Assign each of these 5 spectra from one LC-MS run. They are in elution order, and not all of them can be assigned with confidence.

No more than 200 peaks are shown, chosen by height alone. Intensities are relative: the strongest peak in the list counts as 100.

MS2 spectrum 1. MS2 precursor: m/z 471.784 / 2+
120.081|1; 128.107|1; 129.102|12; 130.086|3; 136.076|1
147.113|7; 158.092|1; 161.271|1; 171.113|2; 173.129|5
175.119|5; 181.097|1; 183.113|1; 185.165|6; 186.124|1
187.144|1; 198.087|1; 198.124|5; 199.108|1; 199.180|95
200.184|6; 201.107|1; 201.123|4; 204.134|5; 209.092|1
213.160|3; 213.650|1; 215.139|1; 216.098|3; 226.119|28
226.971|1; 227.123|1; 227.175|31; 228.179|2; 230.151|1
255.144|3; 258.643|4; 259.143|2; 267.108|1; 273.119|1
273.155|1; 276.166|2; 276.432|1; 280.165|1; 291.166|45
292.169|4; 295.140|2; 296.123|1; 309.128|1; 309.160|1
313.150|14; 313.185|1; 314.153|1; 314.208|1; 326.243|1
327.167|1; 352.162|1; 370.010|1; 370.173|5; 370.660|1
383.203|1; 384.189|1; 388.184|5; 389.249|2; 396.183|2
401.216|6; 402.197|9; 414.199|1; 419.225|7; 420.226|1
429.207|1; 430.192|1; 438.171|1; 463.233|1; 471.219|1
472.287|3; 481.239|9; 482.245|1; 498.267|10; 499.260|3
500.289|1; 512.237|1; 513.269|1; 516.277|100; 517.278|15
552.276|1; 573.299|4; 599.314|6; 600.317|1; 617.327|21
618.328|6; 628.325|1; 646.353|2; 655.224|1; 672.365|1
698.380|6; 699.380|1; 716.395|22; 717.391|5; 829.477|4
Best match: IIVTPQSGK (firm, 99%)
Marked peaks: y1-H2O 129.10, y1-NH3 130.09, y1 147.11, internal TP-CO 171.11, internal VT-CO 173.13, internal TP-H2O 181.10, internal VT-H2O 183.11, internal IV-CO 185.17, y2-H2O 186.12, internal QS-H2O 198.09, internal PQ-CO 198.12, internal TP 199.11, a2 199.18, a2 iso1 200.18, internal VT 201.12, y2 204.13, internal IV 213.16, internal QS 216.10, internal PQ 226.12, internal PQ iso1 227.12, b2 227.18, b2 iso1 228.18, y5^2+ 258.64, y5^2+ iso1 259.14, internal QSG 273.12, y3-H2O 273.16, y3 291.17, y3 iso1 292.17, internal PQS-H2O 295.14, internal PQS 313.15, internal PQS iso1 314.15, internal IVT 314.21, b3 326.24, internal TPQ 327.17, internal PQSG 370.17, y4-H2O 401.22, y4-NH3 402.20, internal TPQS 414.20, y4 419.23, y4 iso1 420.23, y5-H2O 498.27, y5 516.28, y5 iso1 517.28, y6-H2O 599.31, y6-H2O iso1 600.32, y6 617.33, y6 iso1 618.33, y7-H2O 698.38, y7-H2O iso1 699.38, y7 716.40, y8 829.48
Apparently also in the isolation window: GNHEGC[+57.0215]IEQITR (3+, m/z 471.89): y1 175.12, y2 276.17, b3 309.13, y3 389.25, b4 438.17, y5 646.35, b6 655.22

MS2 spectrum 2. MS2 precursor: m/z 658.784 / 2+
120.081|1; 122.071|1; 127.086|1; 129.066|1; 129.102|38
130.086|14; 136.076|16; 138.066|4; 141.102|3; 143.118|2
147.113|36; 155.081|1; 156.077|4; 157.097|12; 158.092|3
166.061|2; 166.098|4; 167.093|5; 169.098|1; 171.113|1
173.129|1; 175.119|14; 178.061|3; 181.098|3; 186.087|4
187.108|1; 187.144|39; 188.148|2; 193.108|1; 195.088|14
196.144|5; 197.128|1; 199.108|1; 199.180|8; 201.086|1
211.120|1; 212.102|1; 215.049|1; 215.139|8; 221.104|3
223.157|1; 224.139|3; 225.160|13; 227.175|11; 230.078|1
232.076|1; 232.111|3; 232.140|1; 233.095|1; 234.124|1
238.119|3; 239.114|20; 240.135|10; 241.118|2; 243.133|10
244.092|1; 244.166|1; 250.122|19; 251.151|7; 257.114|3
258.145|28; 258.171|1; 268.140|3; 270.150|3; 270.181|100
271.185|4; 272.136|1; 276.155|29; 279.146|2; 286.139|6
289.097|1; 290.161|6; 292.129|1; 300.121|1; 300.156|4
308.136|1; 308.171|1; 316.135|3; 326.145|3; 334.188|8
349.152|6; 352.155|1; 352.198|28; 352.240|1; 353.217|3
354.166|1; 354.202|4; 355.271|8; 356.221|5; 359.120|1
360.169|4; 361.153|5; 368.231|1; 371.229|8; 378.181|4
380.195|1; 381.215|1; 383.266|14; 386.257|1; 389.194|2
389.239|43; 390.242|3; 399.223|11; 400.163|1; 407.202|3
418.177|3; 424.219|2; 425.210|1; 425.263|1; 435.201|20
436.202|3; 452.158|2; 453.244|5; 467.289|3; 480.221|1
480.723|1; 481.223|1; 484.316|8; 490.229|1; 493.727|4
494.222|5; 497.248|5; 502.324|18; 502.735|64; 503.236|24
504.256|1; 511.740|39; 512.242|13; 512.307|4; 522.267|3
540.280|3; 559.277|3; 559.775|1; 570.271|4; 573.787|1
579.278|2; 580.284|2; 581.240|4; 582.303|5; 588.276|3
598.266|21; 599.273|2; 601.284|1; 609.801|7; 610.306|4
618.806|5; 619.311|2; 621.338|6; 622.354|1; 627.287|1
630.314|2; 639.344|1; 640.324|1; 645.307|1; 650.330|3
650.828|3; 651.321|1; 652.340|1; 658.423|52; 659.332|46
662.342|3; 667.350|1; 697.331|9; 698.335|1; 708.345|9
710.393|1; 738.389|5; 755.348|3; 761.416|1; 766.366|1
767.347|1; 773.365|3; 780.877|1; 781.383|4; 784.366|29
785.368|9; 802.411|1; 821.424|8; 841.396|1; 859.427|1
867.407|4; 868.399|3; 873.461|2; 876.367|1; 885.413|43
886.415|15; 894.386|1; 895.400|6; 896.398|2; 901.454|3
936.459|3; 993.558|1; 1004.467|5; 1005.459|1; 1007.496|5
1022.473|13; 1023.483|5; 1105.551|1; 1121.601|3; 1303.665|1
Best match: not identified

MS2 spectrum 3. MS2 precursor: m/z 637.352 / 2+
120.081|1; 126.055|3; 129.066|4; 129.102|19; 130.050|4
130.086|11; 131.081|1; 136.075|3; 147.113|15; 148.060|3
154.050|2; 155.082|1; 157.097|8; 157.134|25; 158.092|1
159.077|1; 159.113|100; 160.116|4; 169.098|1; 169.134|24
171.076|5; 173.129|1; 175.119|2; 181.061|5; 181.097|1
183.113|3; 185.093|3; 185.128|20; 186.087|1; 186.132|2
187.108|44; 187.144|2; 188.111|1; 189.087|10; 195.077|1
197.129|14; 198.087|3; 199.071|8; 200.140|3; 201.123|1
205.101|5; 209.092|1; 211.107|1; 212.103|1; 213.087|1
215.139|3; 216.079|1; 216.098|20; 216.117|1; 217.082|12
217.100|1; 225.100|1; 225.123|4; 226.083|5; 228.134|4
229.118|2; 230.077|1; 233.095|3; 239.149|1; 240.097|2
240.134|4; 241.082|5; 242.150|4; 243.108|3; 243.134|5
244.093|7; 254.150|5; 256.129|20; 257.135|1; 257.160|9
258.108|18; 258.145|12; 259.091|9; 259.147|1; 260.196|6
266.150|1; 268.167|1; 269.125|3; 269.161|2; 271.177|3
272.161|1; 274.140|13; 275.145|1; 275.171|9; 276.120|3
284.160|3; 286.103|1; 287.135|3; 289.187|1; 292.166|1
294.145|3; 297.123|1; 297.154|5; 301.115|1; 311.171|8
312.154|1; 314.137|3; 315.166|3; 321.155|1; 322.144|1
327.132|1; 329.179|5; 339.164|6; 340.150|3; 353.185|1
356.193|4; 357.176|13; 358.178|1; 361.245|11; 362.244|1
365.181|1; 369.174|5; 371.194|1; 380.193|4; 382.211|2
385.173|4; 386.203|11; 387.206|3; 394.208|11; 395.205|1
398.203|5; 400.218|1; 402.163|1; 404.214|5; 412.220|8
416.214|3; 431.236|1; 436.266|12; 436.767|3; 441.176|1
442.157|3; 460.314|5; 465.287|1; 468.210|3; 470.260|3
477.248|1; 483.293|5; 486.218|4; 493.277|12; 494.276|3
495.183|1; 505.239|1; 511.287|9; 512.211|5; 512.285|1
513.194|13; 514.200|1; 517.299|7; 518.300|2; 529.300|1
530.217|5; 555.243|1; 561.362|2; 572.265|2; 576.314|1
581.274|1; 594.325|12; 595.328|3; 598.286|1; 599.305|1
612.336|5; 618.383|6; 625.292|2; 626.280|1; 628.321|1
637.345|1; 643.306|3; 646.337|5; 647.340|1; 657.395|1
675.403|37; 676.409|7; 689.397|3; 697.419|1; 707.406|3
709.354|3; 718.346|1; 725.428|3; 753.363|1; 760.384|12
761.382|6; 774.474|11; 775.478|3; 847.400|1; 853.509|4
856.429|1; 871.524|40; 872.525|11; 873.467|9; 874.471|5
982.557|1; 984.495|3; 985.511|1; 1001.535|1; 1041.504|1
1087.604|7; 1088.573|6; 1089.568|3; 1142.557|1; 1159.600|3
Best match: QSLSLLDLEQK (good, 90%)
Marked peaks: y1-H2O 129.10, y1-NH3 130.09, y1 147.11, b2-H2O 198.09, b2-NH3 199.07, b2 216.10, b2 iso1 217.10, y2-H2O 257.16, y2-NH3 258.15, y2-NH3 iso1 259.15, y2 275.17, b3-H2O 311.17, b3-NH3 312.15, b3 329.18, y3-H2O 386.20, y3-H2O iso1 387.21, b4-H2O 398.20, y3 404.21, b4 416.21, b5-H2O 511.29, y4 517.30, y4 iso1 518.30, b5 529.30

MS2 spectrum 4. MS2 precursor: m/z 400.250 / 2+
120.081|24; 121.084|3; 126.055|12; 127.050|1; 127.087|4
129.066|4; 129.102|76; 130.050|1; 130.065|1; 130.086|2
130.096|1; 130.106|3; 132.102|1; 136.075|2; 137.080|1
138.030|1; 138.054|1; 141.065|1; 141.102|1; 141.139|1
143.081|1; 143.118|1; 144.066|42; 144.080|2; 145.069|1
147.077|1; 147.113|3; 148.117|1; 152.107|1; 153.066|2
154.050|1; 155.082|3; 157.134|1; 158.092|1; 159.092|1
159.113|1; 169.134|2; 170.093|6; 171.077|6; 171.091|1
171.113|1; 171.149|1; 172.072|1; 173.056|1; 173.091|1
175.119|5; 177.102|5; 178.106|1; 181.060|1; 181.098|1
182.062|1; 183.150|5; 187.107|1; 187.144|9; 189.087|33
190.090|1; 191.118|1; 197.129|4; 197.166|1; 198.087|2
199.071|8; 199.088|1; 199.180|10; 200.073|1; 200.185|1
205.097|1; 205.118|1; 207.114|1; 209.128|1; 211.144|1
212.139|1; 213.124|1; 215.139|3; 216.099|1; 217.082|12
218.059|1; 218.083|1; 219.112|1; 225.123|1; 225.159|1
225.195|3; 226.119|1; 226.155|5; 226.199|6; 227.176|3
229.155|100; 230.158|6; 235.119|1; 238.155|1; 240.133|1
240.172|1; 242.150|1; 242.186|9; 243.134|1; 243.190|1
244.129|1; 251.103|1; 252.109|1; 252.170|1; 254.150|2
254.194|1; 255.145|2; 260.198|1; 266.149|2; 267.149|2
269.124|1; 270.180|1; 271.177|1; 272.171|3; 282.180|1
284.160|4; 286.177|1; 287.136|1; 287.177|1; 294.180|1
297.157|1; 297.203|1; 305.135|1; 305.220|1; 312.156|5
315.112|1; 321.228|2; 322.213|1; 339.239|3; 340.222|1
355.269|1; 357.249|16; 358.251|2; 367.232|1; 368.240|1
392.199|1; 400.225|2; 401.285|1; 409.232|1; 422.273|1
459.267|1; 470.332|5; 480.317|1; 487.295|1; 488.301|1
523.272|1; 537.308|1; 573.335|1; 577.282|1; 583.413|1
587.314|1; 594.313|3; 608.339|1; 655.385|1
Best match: IESLPIK (speculative, 30%)
Marked peaks: y1-H2O 129.10, y1-NH3 130.09, y1 147.11, y1 iso1 148.12, a2 215.14, b2-H2O 225.12, y2-H2O 242.19, b2 243.13, y2-H2O iso1 243.19, y2 260.20, y5-H2O^2+ 270.18, b3-H2O 312.16, y3-H2O 339.24, y3-NH3 340.22, y3 357.25, y3 iso1 358.25, y4 470.33

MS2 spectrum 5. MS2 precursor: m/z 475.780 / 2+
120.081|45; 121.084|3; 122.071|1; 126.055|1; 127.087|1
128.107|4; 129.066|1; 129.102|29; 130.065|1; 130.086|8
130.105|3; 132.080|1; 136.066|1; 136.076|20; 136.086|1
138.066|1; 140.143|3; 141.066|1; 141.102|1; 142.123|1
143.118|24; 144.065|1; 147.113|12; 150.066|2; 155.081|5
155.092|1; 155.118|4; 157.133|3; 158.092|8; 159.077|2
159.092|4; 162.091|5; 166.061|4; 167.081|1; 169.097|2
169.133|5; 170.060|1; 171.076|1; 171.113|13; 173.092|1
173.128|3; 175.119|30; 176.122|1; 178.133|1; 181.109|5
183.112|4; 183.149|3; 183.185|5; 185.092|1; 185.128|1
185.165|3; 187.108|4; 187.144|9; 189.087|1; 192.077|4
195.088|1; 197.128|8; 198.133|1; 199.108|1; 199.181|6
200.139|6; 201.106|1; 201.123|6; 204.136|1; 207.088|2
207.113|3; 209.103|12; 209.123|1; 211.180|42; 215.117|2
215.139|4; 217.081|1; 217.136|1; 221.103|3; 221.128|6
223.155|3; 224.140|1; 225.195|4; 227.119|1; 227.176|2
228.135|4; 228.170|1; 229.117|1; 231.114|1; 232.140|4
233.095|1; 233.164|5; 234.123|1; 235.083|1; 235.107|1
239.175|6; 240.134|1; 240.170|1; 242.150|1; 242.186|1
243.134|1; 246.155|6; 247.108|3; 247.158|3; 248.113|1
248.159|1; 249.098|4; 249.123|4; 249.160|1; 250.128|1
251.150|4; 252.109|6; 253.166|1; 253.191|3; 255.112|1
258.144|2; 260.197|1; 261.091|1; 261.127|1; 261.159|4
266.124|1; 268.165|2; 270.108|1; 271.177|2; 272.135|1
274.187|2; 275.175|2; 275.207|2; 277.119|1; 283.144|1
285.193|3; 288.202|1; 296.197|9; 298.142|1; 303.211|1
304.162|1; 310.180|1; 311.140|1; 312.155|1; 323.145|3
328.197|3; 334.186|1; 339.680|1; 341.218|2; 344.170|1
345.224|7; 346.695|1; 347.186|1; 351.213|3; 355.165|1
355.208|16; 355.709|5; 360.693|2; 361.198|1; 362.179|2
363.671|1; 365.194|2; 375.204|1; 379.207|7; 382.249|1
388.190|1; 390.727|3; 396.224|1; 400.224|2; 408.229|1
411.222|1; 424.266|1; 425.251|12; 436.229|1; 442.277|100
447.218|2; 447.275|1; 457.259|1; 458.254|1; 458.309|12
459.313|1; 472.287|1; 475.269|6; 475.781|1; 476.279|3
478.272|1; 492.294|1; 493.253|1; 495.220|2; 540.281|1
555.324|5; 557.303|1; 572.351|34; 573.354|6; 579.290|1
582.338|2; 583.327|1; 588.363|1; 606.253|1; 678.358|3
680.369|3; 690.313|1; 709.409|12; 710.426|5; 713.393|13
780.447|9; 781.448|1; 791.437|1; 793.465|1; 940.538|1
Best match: HQVQLLGR (fair, 70%)
Marked peaks: y1-NH3 158.09, y1 175.12, y1 iso1 176.12, y2-NH3 215.12, y2 232.14, b2-NH3 249.10, b2 266.12, y3-NH3 328.20, y3 345.22, b3-H2O 347.19, b6-H2O^2+ 351.21, b3 365.19, y4 458.31, y4 iso1 459.31, precursor^2+ 475.78, b4 493.25

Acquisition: Protease for the digest: trypsin. What were the spectra measured on? Q Exactive.